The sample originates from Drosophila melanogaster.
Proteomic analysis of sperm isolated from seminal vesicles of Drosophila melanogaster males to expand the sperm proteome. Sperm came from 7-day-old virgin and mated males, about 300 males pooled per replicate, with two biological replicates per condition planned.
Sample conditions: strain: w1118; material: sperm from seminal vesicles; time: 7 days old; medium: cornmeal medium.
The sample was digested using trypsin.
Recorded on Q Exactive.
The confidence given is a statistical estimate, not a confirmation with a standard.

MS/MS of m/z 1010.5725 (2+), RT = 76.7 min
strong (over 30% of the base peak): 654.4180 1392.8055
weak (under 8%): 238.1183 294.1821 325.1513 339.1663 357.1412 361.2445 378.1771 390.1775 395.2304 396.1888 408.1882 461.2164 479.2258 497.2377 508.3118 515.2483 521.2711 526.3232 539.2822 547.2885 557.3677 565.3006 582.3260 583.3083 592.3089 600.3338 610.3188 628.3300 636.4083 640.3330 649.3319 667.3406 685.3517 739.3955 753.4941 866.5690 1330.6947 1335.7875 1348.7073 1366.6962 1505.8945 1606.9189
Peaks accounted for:
mz,ion
361.2445,y3 +TLK
557.3677,y5 +PV
654.4180,y6 +P
753.4941,y7 +V
866.5690,y8 +L
1335.7875,y13
1392.8055,y14 +G
1505.8945,y15 +I
515.2483,b6
628.3300,b7 +I
685.3517,b8 +G
636.4083,y6-18
396.1888,b5-18
497.2377,b6-18
610.3188,b7-18
667.3406,b8-18
1348.7073,b15-18
600.3338,a7
294.1821,VPP internal
357.1412,PSGD internal
395.2304,PPVT internal
508.3118,PPVTL internal
583.3083,PSGDIL internal
Likeliest peptide: ASGPTTIGPSGDILVPPVTLK
Match probability: 90%
Chemical formula: C91H154N22O29
Theoretical neutral mass: 2019.1252 Da
Precursor error: +2.6 ppm
Matched intensity: 79%
Cleavages seen: 8 of 20
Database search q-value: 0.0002
Source protein: AT18465p (SdhCL, Q9VGT9)